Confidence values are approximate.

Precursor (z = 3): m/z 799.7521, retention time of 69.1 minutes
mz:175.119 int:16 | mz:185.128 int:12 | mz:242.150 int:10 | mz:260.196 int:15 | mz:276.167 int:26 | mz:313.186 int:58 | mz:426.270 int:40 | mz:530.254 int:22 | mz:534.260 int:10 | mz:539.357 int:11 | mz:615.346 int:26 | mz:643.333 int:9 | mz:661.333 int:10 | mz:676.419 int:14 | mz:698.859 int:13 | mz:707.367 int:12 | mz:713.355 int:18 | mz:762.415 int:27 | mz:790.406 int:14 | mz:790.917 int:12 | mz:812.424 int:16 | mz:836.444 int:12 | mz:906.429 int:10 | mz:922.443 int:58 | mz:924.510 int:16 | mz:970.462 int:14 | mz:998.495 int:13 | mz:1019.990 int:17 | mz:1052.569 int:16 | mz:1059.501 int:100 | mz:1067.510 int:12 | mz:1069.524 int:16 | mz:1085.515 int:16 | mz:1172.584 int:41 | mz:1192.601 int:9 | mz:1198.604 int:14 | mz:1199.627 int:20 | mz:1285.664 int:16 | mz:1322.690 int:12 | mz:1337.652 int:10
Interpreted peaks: 260.196 y2, 534.260 b10-H2O 2+, 713.355 b6, 812.424 b7, 924.510 y8, 970.462 b17 2+, 998.495 b9, 1019.990 b18 2+, 1052.569 y9, 1067.510 b10-H2O, 1069.524 b19 2+, 1085.515 b10, 1198.604 b11, 1199.627 y10
Peptide: QRVEAEVGESLFQEAHEVVLK
Reliability: firm, 99%
PTMs: none
Monoisotopic mass: 2396.2336 Da
Precursor mass error: +0.4 ppm
Intensity explained: 26%
Protein's organism: Mus musculus

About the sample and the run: The sample is from Mus musculus. The sample: strain: C57BL/6; material: jejunum enterocytes. Digestion enzyme: trypsin. Fragmentation = HCD.